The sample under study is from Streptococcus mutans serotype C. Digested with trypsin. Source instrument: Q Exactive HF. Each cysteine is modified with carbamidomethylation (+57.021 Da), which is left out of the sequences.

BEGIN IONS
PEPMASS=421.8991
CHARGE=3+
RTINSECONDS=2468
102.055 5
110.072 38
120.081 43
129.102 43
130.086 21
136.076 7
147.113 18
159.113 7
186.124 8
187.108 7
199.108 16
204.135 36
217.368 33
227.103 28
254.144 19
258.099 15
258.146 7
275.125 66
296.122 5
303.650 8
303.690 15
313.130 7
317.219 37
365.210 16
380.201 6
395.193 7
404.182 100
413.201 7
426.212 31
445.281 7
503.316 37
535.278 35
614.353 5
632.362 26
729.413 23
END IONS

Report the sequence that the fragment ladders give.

Precursor m/z = 421.8991, charge = 3+, neutral mass = 1262.675 Da.

y series (read from the C-terminus; start 19.018, water plus a proton):
y1 147.113: +128.095 = K
y2 204.135: +57.022 = G
y3 317.219: +113.084 = L/I
y? 503.316: +186.097 = possibly W, or S + V
y? 632.362: +129.046 = E
y? 729.413: +97.051 = P
MH+ - last y ion: 534.27 = an unresolved gap

b series | from N-terminus | start H+ (1.007):
b2 275.125: +274.118 = a gap consistent with H + H
b4 535.278: +260.153 = possibly F + L/I

From these steps alone: {274.118}{260.153}PE{186.097}LGK. Any L could be I.

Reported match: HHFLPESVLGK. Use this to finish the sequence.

The gap of 274.118 is HH, calculated 274.118.
The gap of 260.153 is FL, calculated 260.152.
The gap of 186.097 is SV, calculated 186.100.
The peptide's calculated mass is 1262.677 Da.

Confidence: 0.99
Assignments:
102.055 → imm(E)
110.072 → imm(H)
120.081 → imm(F)
129.102 → y1-H2O
130.086 → y1-NH3
147.113 → y1
159.113 → y3++
186.124 → y2-H2O
187.108 → y2-NH3
199.108 → int PE-CO
204.135 → y2
227.103 → int PE
275.125 → b2
317.219 → y3
365.210 → y7++
404.182 → b3-H2O
413.201 → int PESV
503.316 → y5
535.278 → b4
614.353 → y6-H2O
632.362 → y6
729.413 → y7